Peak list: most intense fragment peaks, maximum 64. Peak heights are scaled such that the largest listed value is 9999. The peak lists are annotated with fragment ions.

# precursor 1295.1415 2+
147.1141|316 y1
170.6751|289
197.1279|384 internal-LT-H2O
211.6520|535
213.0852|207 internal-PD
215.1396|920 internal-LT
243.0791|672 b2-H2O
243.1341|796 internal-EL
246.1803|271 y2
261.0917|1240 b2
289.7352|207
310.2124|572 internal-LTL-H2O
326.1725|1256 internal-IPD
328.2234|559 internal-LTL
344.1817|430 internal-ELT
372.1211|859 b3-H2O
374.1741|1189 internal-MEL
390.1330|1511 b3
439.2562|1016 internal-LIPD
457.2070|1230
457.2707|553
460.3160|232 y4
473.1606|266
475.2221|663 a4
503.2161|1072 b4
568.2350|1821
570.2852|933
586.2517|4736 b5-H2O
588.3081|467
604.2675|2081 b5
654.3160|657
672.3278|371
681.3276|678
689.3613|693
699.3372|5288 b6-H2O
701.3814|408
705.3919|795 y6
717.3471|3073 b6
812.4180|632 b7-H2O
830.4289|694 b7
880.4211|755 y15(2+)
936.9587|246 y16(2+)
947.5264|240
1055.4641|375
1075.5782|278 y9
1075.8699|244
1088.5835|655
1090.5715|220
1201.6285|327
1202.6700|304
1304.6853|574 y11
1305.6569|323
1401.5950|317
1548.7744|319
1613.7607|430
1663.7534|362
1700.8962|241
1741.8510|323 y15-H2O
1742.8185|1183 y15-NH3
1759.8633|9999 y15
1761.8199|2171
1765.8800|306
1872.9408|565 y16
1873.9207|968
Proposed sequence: EMELTLIPDQDTQEQIMNTIVK [firm, 99%]
Elemental formula: C110H185N27O40S2 | Calculated monoisotopic mass: 2588.2714 Da | Mass error: -1.1 ppm | Explained intensity: 73% | Organism: Bacillus subtilis

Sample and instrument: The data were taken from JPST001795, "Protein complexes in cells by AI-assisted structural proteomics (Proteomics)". Origin (species): Bacillus subtilis subsp. subtilis str. 168. The peptides come from proteins digested with trypsin. Recorded on Q Exactive.